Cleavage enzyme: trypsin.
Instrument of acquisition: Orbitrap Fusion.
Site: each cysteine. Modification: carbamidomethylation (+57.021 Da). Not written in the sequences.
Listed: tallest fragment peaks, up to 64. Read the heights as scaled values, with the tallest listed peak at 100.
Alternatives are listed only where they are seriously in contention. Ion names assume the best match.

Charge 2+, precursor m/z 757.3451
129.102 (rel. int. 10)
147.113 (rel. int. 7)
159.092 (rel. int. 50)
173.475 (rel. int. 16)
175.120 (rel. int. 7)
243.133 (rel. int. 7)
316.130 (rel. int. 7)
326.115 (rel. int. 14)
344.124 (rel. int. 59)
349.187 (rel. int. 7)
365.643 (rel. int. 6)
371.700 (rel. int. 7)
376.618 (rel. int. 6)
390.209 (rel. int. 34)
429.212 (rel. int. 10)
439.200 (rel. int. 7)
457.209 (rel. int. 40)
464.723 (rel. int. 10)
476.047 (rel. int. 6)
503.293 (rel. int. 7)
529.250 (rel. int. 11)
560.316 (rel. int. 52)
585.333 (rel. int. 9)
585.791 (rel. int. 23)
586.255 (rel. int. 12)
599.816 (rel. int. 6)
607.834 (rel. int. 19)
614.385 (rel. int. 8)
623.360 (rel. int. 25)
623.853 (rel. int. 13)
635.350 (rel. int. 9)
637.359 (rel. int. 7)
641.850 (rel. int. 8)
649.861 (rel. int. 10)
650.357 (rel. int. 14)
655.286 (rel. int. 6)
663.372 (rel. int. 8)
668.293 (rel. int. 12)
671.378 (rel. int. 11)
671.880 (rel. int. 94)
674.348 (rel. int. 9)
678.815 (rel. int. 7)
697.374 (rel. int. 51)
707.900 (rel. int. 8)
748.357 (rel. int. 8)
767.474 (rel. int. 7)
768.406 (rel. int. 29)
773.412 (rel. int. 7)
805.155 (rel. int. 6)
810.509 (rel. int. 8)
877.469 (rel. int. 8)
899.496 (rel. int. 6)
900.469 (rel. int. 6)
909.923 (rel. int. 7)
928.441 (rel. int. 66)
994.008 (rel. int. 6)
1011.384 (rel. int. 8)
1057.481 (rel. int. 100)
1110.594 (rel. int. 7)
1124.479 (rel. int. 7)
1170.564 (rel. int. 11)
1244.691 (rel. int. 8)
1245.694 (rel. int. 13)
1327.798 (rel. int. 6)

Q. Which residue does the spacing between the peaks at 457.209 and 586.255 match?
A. Spacing 129.046 -> glutamate (E), residue mass 129.043.

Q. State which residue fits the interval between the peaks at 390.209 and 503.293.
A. The match is leucine or isoleucine (L/I): gap 113.084, residue mass 113.084.

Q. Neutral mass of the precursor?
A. The neutral mass is 1512.676 Da, from (m/z − 1.00728) × 2.

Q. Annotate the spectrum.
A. y1 +R at 175.120, y4 +GGT at 390.209, y5 +I at 503.293, y6 +G at 560.316, y7 +H at 697.374, y7^2 at 349.187, y8 +A at 768.406, y9 +C at 928.441, y9^2 at 464.723, y10 +E at 1057.481, y10^2 at 529.250, y11 +I at 1170.564, y11^2 at 585.791, y12^2 +W at 678.815, b2 +(+27.99)-EW at 344.124, b3 +I at 457.209, b4 +E at 586.255, b8 at 1011.384, b9 +I at 1124.479, b2-H2O at 326.115, b3-H2O at 439.200, a2 at 316.130, a3 at 429.212, int. IE at 243.133, imm(W) at 159.092

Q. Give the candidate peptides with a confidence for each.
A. (+27.99)-EWIECAHGIGGTR - fairly confident, 85%